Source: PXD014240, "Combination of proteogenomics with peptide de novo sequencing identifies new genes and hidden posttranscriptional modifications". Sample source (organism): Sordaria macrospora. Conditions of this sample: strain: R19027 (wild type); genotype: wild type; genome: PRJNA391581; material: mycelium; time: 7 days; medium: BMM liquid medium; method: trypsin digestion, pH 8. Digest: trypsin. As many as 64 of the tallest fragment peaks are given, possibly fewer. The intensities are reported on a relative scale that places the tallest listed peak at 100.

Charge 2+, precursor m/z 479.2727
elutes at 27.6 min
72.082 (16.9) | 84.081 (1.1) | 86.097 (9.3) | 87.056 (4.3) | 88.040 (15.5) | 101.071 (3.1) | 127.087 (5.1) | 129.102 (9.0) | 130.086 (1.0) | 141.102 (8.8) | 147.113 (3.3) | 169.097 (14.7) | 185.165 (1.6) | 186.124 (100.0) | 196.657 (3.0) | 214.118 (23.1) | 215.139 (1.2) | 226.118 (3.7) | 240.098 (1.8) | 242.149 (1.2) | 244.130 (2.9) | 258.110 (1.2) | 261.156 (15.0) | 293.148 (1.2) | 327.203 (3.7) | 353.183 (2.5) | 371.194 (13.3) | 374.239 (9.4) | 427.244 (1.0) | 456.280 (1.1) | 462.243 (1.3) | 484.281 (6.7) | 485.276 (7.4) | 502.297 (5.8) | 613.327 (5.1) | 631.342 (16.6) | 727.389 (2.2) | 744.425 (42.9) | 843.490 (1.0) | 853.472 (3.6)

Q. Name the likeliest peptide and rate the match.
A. NVLEQLNK - 0.99

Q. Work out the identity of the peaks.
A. {"72.082": "imm. V", "84.081": "imm. K-17", "86.097": "imm. L/I", "87.056": "a1", "101.071": "imm. Q", "129.102": "y1-18", "130.086": "y1-17", "147.113": "y1", "186.124": "a2", "214.118": "b2", "240.098": "int. EQ-18", "242.149": "int. QL", "244.130": "y2-17", "258.110": "int. EQ", "261.156": "y2", "327.203": "b3", "353.183": "int. LEQ-18", "371.194": "int. LEQ", "374.239": "y3", "485.276": "y4-17", "502.297": "y4", "613.327": "y5-18", "631.342": "y5", "727.389": "y6-17", "744.425": "y6", "843.490": "y7"}

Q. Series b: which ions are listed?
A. b2 and b3.

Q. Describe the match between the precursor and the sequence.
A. Using the theoretical m/z of 479.2718, one obtains an error of +1.8 ppm.

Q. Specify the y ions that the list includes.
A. y1, y2, y3, y4, y5, y6 and y7.